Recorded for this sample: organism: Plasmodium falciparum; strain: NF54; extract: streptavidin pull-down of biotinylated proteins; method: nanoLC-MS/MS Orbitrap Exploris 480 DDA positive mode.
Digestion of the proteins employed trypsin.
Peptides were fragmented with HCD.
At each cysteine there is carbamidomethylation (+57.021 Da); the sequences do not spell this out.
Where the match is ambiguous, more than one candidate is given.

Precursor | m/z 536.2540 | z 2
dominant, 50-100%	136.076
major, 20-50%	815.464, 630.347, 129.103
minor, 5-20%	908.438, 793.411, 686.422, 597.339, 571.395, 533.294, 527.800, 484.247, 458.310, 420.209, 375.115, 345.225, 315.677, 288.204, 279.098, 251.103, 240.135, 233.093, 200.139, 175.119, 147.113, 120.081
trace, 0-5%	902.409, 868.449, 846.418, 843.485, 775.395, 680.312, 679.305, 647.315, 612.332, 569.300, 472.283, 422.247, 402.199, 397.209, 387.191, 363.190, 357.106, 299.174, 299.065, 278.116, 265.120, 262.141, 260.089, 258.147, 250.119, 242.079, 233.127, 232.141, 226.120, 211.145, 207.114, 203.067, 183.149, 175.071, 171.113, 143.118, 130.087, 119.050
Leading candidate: YDYPIGTDK - 0.99
Modified residues: none | Mass error: +1.3 ppm | Intensity explained: 61% | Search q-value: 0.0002
Annotated peaks: 136.076 [imm Y]; 630.347 [y6]; 129.103 [y1-H2O]; 279.098 [b2]; 793.411 [y7]; 251.103 [a2]; 420.209 [y4]; 908.438 [y8]; 533.294 [y5]; 315.677 [y6^2]; 147.113 [y1]; 612.332 [y6-H2O]; 183.149 [internal-PI-CO]; 130.087 [y1-NH3]; 402.199 [y4-H2O]; 363.190 [y3]; 775.395 [y7-H2O]; 211.145 [internal-PI]; 262.141 [y2]; 143.118 [internal-IG-CO]; 171.113 [internal-IG]; 397.209 [y7^2]; 258.147 [y5-H2O^2]
Another precursor seems to contribute: EKEDIILGR, charge 2, m/z 536.81; its peaks: 175.119 [y1]; 232.141 [y2]; 345.225 [y3]; 387.191 [b3]; 458.310 [y4]; 571.395 [y5]; 686.422 [y6]; 815.464 [y7]